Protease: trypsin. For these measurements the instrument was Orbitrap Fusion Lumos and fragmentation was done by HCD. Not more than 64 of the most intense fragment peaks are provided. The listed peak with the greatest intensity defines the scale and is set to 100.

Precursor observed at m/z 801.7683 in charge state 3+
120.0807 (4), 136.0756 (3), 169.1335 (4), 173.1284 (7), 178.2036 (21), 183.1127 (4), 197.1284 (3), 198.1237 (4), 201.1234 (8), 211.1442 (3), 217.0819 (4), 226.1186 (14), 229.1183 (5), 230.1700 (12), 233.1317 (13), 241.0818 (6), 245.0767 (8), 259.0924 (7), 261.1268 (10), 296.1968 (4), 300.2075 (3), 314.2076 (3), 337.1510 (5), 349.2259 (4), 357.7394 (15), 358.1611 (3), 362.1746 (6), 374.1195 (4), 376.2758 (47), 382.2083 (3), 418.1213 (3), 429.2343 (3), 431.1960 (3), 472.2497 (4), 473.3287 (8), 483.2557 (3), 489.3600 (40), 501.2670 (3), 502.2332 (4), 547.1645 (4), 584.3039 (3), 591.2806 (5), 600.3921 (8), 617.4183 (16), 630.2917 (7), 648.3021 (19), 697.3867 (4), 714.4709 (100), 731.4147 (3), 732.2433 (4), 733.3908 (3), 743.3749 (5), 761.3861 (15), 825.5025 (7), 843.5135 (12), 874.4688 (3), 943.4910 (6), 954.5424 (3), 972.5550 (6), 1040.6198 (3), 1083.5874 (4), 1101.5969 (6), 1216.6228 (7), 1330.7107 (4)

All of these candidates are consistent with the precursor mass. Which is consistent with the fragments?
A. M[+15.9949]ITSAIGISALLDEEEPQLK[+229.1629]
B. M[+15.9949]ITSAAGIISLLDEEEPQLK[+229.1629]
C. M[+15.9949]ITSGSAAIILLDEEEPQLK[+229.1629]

The peptide is M[+15.9949]ITSAAGIISLLDEEEPQLK[+229.1629] (B).

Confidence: 0.99
Explained peaks:
* 376.28 = y1
* 489.36 = y2
* 617.42 = y3
* 714.47 = y4
* 357.74 = y4++
* 843.51 = y5
* 972.56 = y6
* 1101.60 = y7
* 1216.62 = y8
* 261.13 = b2
* 362.17 = b3
* 591.28 = b6
* 648.30 = b7
* 761.39 = b8
* 874.47 = b9
* 600.39 = y3-NH3
* 349.23 = y4-NH3++
* 825.50 = y5-H2O
* 954.54 = y6-H2O
* 1083.59 = y7-H2O
* 197.13 = b2-CH4SO
* 431.20 = b4-H2O
* 502.23 = b5-H2O
* 584.30 = b7-CH4SO
* 630.29 = b7-H2O
* 697.39 = b8-CH4SO
* 743.37 = b8-H2O
* 943.49 = b10-H2O
* 233.13 = a2
* 733.39 = a8
* 173.13 = internal-IS-CO
* 183.11 = internal-IS-H2O
* 198.12 = internal-PQ-CO
* 201.12 = internal-IS
* 217.08 = internal-DE-CO
* 226.12 = internal-PQ
* 229.12 = internal-LD
* 241.08 = internal-EE-H2O
* 245.08 = internal-DE
* 259.09 = internal-EE
* 296.20 = internal-IIS-H2O
* 314.21 = internal-IIS
* 358.16 = internal-LDE
* 374.12 = internal-DEE
* 429.23 = internal-SLLD
* 230.17 = whole tag